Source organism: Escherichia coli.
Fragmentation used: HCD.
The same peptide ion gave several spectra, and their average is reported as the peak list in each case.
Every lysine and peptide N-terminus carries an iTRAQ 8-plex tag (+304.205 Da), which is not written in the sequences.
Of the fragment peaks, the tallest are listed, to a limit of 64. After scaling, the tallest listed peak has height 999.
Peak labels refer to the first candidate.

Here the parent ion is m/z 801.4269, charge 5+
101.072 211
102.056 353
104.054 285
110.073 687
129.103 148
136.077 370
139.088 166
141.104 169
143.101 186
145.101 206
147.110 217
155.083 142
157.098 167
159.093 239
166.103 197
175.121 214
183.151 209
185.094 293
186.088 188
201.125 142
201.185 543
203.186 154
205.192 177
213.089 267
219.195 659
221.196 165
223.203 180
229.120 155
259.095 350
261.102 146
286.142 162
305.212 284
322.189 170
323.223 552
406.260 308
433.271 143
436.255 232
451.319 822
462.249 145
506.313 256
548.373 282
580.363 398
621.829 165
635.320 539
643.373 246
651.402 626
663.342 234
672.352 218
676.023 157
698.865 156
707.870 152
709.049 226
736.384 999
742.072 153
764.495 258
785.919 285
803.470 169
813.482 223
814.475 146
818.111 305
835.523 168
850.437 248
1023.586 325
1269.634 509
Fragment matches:
mz,ion
451.32,y1 +K
580.36,y2 +E
651.40,y3 +A
764.50,y4 +I
835.52,y5 +A
1023.59,y7 +GM
406.26,b1 +T
462.25,b6(2+)
621.83,b9(2+) +VGY
672.35,b10(2+) +T
707.87,b11(2+) +A
736.38,b12(2+) +G
785.92,b13(2+) +V
850.44,b14(2+) +E
663.34,b10-18(2+)
698.87,b11-18(2+)
286.14,EVG internal
101.07,immonium Q
102.06,immonium E
104.05,immonium M
110.07,immonium H
136.08,immonium Y
305.21,tag ion
Candidate sequences:
1. TPGHPEVGYTAGVETTTGPLGQGIANAVGMAIAEK (prob. 90%)
Chemical formula: C161[13C]14H284N46[15N]2O56S | Share of listed intensity explained: 44% | Protein match: Transketolase 1 (tktA, P27302) | Position in protein: 97-131 | Taxon: Escherichia coli | Residues the ladder does not order: P2-E6, V7-Y9, T15-V28, G29-M30